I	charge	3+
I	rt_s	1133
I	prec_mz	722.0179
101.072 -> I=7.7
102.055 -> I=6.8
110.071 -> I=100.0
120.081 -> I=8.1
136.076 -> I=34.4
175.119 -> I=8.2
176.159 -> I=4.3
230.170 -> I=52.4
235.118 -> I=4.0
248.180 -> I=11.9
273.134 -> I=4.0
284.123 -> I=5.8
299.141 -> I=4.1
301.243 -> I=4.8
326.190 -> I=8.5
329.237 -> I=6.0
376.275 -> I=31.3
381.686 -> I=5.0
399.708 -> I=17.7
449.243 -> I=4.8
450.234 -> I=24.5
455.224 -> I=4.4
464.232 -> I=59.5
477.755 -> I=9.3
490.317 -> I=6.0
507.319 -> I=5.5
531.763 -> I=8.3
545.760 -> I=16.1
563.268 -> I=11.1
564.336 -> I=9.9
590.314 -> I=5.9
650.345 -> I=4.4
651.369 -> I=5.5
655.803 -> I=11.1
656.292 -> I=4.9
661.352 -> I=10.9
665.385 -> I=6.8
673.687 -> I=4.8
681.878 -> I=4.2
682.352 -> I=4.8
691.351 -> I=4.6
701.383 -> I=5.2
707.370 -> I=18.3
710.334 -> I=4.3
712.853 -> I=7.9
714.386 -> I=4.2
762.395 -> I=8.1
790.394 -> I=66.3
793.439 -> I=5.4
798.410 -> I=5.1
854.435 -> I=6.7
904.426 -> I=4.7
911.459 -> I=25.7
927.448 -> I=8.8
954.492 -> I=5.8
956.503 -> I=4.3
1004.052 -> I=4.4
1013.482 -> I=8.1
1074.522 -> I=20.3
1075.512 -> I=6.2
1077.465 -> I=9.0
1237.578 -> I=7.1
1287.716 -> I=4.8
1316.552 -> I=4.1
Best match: [TMT6plex]-VTC[Carbamidomethyl]AEHYYGFGC[Carbamidomethyl]NK[TMT6plex]
P(correct): 99%
Runners-up: nothing close
Modifications: a TMT 6/10/11-plex tag on the N-terminus, carbamidomethylation on C3, carbamidomethylation on C12 and a TMT 6/10/11-plex tag on K14; Precursor error: +1.6 ppm; Cleavages seen: 12 of 13; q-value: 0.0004; Order taken from the database: T2-C3
Ion assignments:
mz,ion
376.275,y1 +K[TMT6plex]
490.317,y2 +N
650.345,y3 +C[Carbamidomethyl]
707.370,y4 +G
854.435,y5 +F
911.459,y6 +G
1074.522,y7 +Y
1237.578,y8 +Y
329.237,b1 +[TMT6plex]-V
590.314,b3 +TC[Carbamidomethyl]
661.352,b4 +A
790.394,b5 +E
927.448,b6 +H
464.232,b6^2
545.760,b7^2 +Y
655.803,b9^2 +YG
455.224,b6-H2O^2
301.243,a1
762.395,a5
102.055,immonium E
110.071,immonium H
120.081,immonium F
136.076,immonium Y
230.170,tag ion

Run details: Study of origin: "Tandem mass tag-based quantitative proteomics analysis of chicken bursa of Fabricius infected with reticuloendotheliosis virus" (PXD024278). Sample source (organism): Gallus gallus. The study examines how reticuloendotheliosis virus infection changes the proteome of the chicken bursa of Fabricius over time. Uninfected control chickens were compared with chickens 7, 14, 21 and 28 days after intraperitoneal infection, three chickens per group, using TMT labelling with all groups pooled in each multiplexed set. Recorded for this sample: strain: specific-pathogen-free chicken; material: bursa of Fabricius; fraction: 5. Protease: trypsin. The fragmentation method was HCD, and the measurements were made on Q Exactive Plus.